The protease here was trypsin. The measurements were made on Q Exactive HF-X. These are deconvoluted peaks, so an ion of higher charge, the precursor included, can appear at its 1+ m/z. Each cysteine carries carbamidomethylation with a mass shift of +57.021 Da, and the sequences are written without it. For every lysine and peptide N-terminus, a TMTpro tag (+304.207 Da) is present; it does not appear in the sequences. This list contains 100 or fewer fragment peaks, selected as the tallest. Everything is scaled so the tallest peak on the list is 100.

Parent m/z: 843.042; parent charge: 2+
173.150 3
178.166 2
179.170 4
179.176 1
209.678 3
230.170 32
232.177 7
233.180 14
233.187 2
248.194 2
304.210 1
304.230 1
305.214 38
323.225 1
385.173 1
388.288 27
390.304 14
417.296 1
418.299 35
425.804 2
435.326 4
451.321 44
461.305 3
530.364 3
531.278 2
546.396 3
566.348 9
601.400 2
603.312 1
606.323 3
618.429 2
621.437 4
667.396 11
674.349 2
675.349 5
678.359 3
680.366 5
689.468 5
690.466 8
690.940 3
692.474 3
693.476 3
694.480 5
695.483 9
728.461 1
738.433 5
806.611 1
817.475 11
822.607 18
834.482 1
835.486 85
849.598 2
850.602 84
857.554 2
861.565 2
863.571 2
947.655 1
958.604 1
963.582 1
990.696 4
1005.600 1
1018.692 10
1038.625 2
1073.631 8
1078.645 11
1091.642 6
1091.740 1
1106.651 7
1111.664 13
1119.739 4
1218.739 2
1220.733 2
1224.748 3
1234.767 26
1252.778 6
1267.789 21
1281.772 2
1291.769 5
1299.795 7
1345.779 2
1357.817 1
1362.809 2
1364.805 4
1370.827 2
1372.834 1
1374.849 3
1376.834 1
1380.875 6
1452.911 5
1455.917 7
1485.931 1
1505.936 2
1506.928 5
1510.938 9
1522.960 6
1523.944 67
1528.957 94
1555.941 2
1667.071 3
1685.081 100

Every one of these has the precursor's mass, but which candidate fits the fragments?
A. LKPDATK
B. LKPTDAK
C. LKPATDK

Option C, LKPATDK. Match counts for b and y ions: 8 for A, 8 for B and 12 for C.

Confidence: very strong
Labelled peaks: {"cleaved tag": 305.214, "int. PATD": 385.173, "a1": 390.304, "b1": 418.299, "y1": 451.321, "y2": 566.348, "int. KPA": 601.400, "y3": 667.396, "y4": 738.433, "y5-H2O": 817.475, "a2": 822.607, "y5": 835.486, "b2": 850.602, "b3": 947.655, "a4": 990.696, "b4": 1018.692, "a5": 1091.740, "b5": 1119.739, "b6": 1234.767, "y6": 1267.789, "parent": 1685.081}